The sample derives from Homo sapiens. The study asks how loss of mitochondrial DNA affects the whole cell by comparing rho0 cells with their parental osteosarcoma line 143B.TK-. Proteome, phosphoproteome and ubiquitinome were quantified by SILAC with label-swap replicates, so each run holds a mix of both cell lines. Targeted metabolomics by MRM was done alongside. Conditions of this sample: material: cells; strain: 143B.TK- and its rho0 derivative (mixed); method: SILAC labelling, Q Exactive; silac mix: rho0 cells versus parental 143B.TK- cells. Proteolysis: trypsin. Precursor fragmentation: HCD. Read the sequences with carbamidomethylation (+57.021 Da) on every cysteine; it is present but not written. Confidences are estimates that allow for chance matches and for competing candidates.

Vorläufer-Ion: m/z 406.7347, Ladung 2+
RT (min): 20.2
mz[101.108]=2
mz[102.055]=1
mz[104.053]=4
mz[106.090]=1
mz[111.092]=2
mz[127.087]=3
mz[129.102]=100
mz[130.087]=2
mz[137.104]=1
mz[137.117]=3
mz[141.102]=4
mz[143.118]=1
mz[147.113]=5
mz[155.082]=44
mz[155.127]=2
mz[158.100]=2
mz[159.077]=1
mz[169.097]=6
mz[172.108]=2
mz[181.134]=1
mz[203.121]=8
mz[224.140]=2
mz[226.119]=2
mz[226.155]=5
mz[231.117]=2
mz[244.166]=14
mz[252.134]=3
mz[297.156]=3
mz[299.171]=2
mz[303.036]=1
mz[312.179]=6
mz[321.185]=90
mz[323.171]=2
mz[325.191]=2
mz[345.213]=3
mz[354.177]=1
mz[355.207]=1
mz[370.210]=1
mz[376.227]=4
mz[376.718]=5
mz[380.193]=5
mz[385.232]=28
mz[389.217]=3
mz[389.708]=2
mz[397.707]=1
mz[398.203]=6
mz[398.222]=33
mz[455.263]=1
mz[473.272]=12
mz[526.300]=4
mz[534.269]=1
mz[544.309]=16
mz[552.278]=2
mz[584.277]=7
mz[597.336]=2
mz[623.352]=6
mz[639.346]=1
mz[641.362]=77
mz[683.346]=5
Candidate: (carb)-KPAGATPK
Match confidence: 0.99
PTMs: carbamylation on the N-terminus
Intensity explained: 74%
Cleavages seen: 6 of 7
Protein's organism: Homo sapiens
Peak assignments: 147.113: y1, 244.166: y2, 345.213: y3, 473.272: y5, 544.309: y6, 641.362: y7, 321.185: y7++, 172.108: b1, 129.102: y1-H2O, 130.087: y1-NH3, 226.155: y2-H2O, 455.263: y5-H2O, 526.300: y6-H2O, 623.352: y7-H2O, 312.179: y7-H2O++, 252.134: b2-NH3, 323.171: b3-NH3, 380.193: b4-NH3, 226.119: b5-NH3++, 552.278: b6-NH3, 398.222: precursor-NH3++, 141.102: internal PA-CO, 169.097: internal PA, 297.156: internal PAGA, 398.203: internal PAGAT, 101.108: K immonium